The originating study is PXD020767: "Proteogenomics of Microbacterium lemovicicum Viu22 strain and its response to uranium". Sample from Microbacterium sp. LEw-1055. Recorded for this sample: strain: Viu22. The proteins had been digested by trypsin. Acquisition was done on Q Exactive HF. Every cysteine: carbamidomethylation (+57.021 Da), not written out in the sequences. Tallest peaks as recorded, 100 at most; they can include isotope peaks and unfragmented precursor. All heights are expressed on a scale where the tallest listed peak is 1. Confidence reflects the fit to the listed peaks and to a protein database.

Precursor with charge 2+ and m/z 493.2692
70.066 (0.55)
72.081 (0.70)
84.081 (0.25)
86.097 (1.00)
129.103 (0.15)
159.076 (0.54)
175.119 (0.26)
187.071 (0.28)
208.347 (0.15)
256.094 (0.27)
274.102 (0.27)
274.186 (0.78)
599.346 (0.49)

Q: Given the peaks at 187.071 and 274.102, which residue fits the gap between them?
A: Subtraction gives 87.031, which matches the residue mass of serine (S) (87.032).

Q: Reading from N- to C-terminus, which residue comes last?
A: Arginine, written R.

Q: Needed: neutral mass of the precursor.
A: M = (m/z − 1.00728) × 2 = 984.524 Da.

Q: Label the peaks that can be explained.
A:
| m/z | ion |
|---|---|
| 70.066 | imm P |
| 72.081 | imm V |
| 86.097 | imm L/I |
| 159.076 | a2 |
| 175.119 | y1 |
| 187.071 | b2 |
| 256.094 | b3-H2O |
| 274.102 | b3 |
| 274.186 | y2 |
| 599.346 | y5 |

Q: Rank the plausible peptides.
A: DASLPIDVR
Confidence: near certain

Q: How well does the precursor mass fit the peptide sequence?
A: We calculate m/z 493.2693, so the error is -0.2 ppm.

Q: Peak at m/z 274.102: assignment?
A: At m/z 274.102 the ion is b3, which denotes the first 3 residues (DAS), charge 1+.